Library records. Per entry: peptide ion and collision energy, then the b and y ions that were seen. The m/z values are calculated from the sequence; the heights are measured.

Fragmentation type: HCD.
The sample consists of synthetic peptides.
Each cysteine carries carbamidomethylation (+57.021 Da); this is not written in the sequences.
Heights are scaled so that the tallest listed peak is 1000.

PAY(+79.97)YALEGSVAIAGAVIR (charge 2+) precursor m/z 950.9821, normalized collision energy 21
175.119 <250>(y1) 288.203 <120>(y2) 387.271 <120>(y3)
458.309 <80>(y4) 515.330 <500>(y5) 575.190 <220>(b4)
586.367 <1000>(y6) 646.227 <190>(b5) 699.451 <330>(y7)
759.311 <360>(b6) 770.488 <650>(y8) 866.937 <250>(y16++)
869.557 <270>(y9) 888.354 <620>(b7) 945.375 <130>(b8)
956.589 <230>(y10) 1013.610 <880>(y11) 1032.407 <100>(b9)
1131.476 <130>(b10) 1142.653 <420>(y12) 1202.513 <260>(b11)
1315.597 <600>(b12) 1386.634 <260>(b13) 1443.656 <250>(b14)
1514.693 <80>(b15)

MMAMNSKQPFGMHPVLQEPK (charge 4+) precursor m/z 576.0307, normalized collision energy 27
147.113 <22>(y1) 244.166 <163>(y2) 263.088 <152>(b2)
334.125 <65>(b3) 405.740 <98>(y7++) 460.576 <65>(y12+++)
474.269 <33>(y8++) 539.789 <11>(y9++) 545.961 <22>(y14+++)
568.300 <54>(y10++) 612.986 <87>(y16+++) 614.351 <33>(y5)
641.834 <33>(y11++) 656.666 <141>(y17+++) 680.345 <1000>(y18+++)
690.361 <337>(y12++) 713.419 <22>(y6) 724.025 <598>(y19+++)
754.390 <33>(y13++) 794.336 <22>(b7) 810.472 <217>(y7)
818.437 <33>(y14++) 861.953 <43>(y15++) 918.975 <65>(y16++)
922.394 <11>(b8) 947.531 <22>(y8) 964.954 <22>(b17++)
984.495 <11>(y17++) 1135.593 <11>(y10) 1379.714 <11>(y12)

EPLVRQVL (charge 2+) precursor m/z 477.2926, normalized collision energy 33
132.102 <519>(y1) 227.103 <25>(b2) 231.170 <114>(y2)
412.771 <127>(y7++) 515.330 <1000>(y4) 614.398 <810>(y5)
723.415 <25>(b6) 727.482 <835>(y6) 822.483 <25>(b7)
824.535 <63>(y7)

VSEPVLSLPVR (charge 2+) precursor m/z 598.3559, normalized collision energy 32
175.119 <50>(y1) 187.108 <90>(b2) 316.150 <20>(b3)
371.240 <220>(y3) 413.203 <30>(b4) 440.784 <420>(y8++)
484.324 <140>(y4) 512.271 <10>(b5) 571.356 <560>(y5)
684.440 <690>(y6) 783.509 <190>(y7) 880.561 <1000>(y8)
1009.604 <90>(y9) 1096.636 <120>(y10)

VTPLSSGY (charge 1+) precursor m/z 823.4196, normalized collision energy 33
182.081 <60>(y1) 201.123 <80>(b2) 239.103 <210>(y2)
298.176 <610>(b3) 326.135 <60>(y3) 411.260 <50>(b4)
413.167 <160>(y4) 498.292 <20>(b5) 526.251 <40>(y5)
623.304 <1000>(y6) 724.351 <60>(y7)

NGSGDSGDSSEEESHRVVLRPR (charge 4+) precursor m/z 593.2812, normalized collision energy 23
172.072 <138>(b2) 259.104 <64>(b3) 431.152 <21>(b5)
531.953 <11>(y13+++) 560.964 <74>(y14+++) 599.306 <53>(y15+++)
618.314 <277>(y16+++) 647.324 <372>(y17+++) 685.667 <202>(y18+++)
704.674 <1000>(y19+++) 733.684 <649>(y20+++) 752.691 <287>(y21+++)
840.942 <21>(y14++)

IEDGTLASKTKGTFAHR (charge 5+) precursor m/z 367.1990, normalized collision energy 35
156.593 <120>(y2++) 175.119 <980>(y1) 192.111 <70>(y3++)
230.122 <10>(y6+++) 243.134 <280>(b2) 265.645 <140>(y4++)
312.178 <550>(y2) 316.169 <50>(y5++) 344.680 <80>(y6++)
349.202 <40>(y9+++) 358.161 <120>(b3) 378.212 <270>(y10+++)
383.215 <900>(y3) 401.891 <150>(y11+++) 408.727 <190>(y7++)
415.182 <50>(b4) 439.586 <10>(y12+++) 459.251 <300>(y8++)
492.276 <20>(y14+++) 516.230 <40>(b5) 523.299 <220>(y9++)
530.283 <500>(y4) 566.815 <280>(y10++) 602.333 <200>(y11++)
631.331 <200>(y5) 658.875 <30>(y12++) 688.353 <1000>(y6)
725.383 <20>(b14++) 816.448 <260>(y7) 917.495 <260>(y8)
1045.590 <10>(y9)

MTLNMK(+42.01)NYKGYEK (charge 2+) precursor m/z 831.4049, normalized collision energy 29
147.113 <400>(y1) 233.095 <620>(b2) 276.155 <300>(y2)
439.219 <200>(y3) 460.222 <350>(b4) 496.240 <910>(y4)
536.277 <60>(y8++) 591.263 <250>(b5) 601.797 <230>(y9++)
624.335 <410>(y5) 658.819 <850>(y10++) 715.361 <1000>(y11++)
761.368 <80>(b6) 765.885 <520>(y12++) 787.398 <390>(y6)
875.411 <70>(b7) 901.441 <700>(y7) 1071.547 <810>(y8)
1202.587 <680>(y9) 1316.630 <730>(y10) 1386.654 <60>(b11)
1429.714 <290>(y11)

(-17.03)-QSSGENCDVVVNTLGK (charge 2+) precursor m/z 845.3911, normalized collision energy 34
147.113 <300>(y1) 199.071 <40>(b2) 204.134 <900>(y2)
286.103 <90>(b3) 317.218 <460>(y3) 343.125 <300>(b4)
418.266 <640>(y4) 472.167 <340>(b5) 532.309 <950>(y5)
586.210 <190>(b6) 631.377 <1000>(y6) 730.446 <750>(y7)
746.241 <290>(b7) 829.514 <280>(y8) 861.268 <110>(b8)
944.541 <340>(y9) 960.336 <90>(b9) 1104.572 <220>(y10)
1218.615 <170>(y11)

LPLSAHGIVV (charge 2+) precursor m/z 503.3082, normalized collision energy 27
118.086 <130>(y1) 211.144 <190>(b2) 217.155 <370>(y2)
324.228 <40>(b3) 338.692 <300>(b7++) 395.235 <550>(b8++)
398.240 <20>(y8++) 411.260 <20>(b4) 444.769 <600>(b9++)
446.766 <1000>(y9++) 482.297 <10>(b5) 524.319 <30>(y5)
595.356 <20>(y6) 619.356 <50>(b6) 676.378 <280>(b7)
682.388 <140>(y7) 789.462 <510>(b8) 795.472 <260>(y8)
888.530 <180>(b9) 892.525 <220>(y9)

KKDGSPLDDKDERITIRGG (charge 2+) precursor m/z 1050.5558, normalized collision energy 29
289.162 <20>(y3) 372.224 <10>(b3) 503.294 <20>(y5)
516.278 <30>(b5) 572.825 <60>(y10++) 616.378 <30>(y6)
630.339 <80>(y11++) 726.414 <20>(b7) 772.479 <50>(y7)
792.921 <60>(y14++) 836.437 <20>(y15++) 841.441 <270>(b8)
864.947 <1000>(y16++) 901.521 <270>(y8) 922.461 <90>(y17++)
956.468 <200>(b9) 984.529 <40>(b17++) 1016.548 <30>(y9)
1144.643 <150>(y10) 1199.590 <130>(b11) 1259.670 <110>(y11)